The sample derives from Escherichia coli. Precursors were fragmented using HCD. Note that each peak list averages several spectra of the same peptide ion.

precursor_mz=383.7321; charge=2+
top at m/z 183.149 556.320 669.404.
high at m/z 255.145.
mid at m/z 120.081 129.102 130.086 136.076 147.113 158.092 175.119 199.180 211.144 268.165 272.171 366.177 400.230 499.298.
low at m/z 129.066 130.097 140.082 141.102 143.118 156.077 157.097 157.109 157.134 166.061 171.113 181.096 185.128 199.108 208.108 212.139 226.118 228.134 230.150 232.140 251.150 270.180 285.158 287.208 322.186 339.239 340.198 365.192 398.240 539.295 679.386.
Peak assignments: 175.119 y1, 272.171 y2, 400.230 y3, 499.298 y4, 556.320 y5, 669.404 y6, 211.144 b2, 268.165 b3, 157.109 y1-H2O, 158.092 y1-NH3, 255.145 y2-NH3, 539.295 y5-NH3, 183.149 a2, 129.102 int. GV-CO, 143.118 int. LG-CO, 157.097 int. GV, 171.113 int. LG, 226.118 int. QP, 228.134 int. VQ, 270.180 int. LGV, 285.158 int. GVQ, 398.240 int. LGVQ
Best hit: PLGVQPR
Probability correct: 0.99
Close rivals: none
Modifications: none
Explained intensity: 79%
From protein: Penicillin-binding protein 1B (mrcB, P02919)
Protein positions: 398-404
Organism: Escherichia coli